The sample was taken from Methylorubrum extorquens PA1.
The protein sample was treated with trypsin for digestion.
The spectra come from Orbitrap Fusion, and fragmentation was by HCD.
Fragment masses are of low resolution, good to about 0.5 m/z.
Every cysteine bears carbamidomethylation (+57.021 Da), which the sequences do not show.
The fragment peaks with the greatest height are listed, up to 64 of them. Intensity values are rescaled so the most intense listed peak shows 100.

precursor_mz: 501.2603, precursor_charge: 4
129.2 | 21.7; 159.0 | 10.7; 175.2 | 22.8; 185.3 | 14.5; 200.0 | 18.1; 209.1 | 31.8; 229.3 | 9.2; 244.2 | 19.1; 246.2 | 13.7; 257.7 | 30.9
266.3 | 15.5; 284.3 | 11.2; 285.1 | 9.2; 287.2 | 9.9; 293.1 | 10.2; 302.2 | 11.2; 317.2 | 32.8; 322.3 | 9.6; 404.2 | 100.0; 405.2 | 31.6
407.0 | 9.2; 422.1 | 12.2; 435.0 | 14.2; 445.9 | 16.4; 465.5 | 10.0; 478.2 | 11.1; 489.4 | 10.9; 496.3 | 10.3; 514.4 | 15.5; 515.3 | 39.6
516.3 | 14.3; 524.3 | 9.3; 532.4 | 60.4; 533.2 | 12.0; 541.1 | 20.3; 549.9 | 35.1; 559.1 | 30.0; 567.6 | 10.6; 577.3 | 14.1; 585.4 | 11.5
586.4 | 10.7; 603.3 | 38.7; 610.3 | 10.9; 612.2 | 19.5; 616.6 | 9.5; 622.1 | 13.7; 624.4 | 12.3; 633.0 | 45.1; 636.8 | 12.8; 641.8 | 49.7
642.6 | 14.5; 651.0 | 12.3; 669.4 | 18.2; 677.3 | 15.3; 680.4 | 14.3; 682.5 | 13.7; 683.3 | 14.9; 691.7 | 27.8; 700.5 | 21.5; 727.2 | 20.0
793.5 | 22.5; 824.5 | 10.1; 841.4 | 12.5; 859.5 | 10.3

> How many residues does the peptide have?
It contains 19 residues.

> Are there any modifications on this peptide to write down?
None to report.

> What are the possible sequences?
- ETAKEQTAKEPSVAQSAAR	near certain, 99%

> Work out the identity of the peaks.
y1: 175.2
y2: 246.2
y3: 317.2
y4: 404.2
y5: 532.4
y6: 603.3
b10^2: 559.1
b12^2: 651.0
b13^2: 700.5
y5-NH3: 515.3
b8-H2O: 841.4
b10-H2O^2: 549.9
b12-H2O^2: 641.8
b3 or y6^2: 302.2
y4 iso1: 405.2
y5-NH3 iso1: 516.3
y5 iso1: 533.2

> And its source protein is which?
Uncharacterized protein (BK022_21845, A0A1S1P399), residues 34 to 52.